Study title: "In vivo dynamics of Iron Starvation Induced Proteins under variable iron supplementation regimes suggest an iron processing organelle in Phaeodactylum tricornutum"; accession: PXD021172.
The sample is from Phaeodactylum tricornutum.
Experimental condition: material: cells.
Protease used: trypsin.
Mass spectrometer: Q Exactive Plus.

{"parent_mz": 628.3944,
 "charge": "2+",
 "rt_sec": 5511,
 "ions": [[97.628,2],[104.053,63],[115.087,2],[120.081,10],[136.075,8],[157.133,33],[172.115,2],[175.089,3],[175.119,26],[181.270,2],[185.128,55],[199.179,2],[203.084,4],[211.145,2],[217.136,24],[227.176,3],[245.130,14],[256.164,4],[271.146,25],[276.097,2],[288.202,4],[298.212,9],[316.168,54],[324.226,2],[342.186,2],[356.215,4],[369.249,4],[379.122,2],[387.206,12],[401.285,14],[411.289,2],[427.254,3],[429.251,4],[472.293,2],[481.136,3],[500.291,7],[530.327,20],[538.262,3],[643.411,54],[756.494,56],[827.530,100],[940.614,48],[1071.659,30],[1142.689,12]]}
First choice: LAMLAILELLR
Estimated confidence: very strong, 99%
Formula: C58H106N14O14S
Taxon: Phaeodactylum tricornutum
Residues the ladder does not order: none
Interpreted peaks:
104.053 immonium M
157.133 a2
175.089 int(AM-CO)
175.119 y1
185.128 b2
199.179 int(IL-CO)
203.084 int(AM)
217.136 int(ML-CO)
227.176 int(IL)
245.130 int(ML)
288.202 y2
298.212 int(LAI)
316.168 b3
356.215 int(ILE)
387.206 int(AMLA)
401.285 y3
427.254 int(AILE)
429.251 b4
472.293 a5
500.291 b5
530.327 y4
643.411 y5
756.494 y6
827.530 y7
940.614 y8
1071.659 y9
1142.689 y10